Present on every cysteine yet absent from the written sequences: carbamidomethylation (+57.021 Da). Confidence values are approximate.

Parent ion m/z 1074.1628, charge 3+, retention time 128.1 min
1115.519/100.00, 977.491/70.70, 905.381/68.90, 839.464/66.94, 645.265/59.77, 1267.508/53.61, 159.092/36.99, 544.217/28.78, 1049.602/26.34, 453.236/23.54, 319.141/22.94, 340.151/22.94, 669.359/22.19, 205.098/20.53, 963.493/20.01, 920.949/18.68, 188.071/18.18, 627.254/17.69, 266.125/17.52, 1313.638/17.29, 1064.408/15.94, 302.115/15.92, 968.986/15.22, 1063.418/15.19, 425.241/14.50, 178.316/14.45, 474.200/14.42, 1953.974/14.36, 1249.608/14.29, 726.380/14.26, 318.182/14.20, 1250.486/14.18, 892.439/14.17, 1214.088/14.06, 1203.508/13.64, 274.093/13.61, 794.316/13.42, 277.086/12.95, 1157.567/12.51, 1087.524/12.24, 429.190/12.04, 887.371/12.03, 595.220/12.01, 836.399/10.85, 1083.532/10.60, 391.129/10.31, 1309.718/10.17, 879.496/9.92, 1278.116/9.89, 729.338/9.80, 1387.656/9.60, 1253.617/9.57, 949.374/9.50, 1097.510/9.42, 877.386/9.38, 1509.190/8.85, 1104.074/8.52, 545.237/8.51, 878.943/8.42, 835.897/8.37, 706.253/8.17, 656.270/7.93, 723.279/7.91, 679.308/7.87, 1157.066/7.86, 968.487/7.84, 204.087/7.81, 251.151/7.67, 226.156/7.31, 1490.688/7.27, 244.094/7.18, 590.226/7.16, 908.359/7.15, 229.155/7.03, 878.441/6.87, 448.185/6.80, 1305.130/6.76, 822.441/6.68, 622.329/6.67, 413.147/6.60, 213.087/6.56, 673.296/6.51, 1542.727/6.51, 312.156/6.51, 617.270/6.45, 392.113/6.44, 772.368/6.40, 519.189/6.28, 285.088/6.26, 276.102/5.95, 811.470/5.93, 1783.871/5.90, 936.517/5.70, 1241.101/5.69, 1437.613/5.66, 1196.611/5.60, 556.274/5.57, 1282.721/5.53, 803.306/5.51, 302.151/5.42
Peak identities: y1 205.098 | y2 319.141 | y3 448.185 | y4 595.220 | y6 723.279 | y7 794.316 | y8 908.359 | y11 1267.508 | y13 1437.613 | b3 266.125 | b4 429.190 | b5 544.217 | b6 645.265 | b8 905.381 | b10 1115.519 | b14 1542.727 | b15^2 835.897 | b16 1783.871 | b16^2 892.439 | b17^2 920.949 | b18 1953.974 | b18^2 977.491 | b20^2 1083.532 | b21^2 1157.066 | b22^2 1214.088 | b23^2 1249.608 | b24^2 1278.116 | b25^2 1313.638 | y2-17 302.115 | y6-17 706.253 | y11-64 1203.508 | y11-17 1250.486 | y25-18^2 1387.656 | b6-18 627.254 | b8-18 887.371 | b10-18 1097.510 | b18-18^2 968.487 | b18-17^2 968.986 | b23-17^2 1241.101 | b25-17^2 1305.130 | a6 617.270 | a8 877.386 | a10 1087.524 | int(PD) 213.087 | int(PK) 226.156 | int(DQ) 244.094 | int(GAM[Oxidation]) 276.102 | int(M[Oxidation]E) 277.086 | int(M[Oxidation]EN) 391.129 | int(PDFN) 474.200 | int(PDFNA) 545.237 | int(PKSDQ) 556.274 | int(PKSDQI) 669.359 | Imm-W 159.092 | b15^2+i 836.399 | b21^2+i 1157.567
Assignment: AGHYDTPYPLPKSDQIGLPDFNAGAM[Oxidation]ENW
Certainty: 99%
Calculated mass: 3219.4608 Da | Intensity explained: 66% | Backbone bonds with an ion: 20 of 28 | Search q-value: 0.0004 | Species: Homo sapiens | Order not fixed by the main ion series: A1-H3, P7-Y8, P9-L10, P11-D14, P19-D20

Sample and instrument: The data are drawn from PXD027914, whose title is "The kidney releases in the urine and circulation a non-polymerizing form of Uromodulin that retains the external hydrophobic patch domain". The sample was obtained from Homo sapiens. The sample: method: Orbitrap Fusion Lumos, chymotrypsin digest, EThcD. Digestion was done with chymotrypsin. The peptide ions were fragmented by HCD.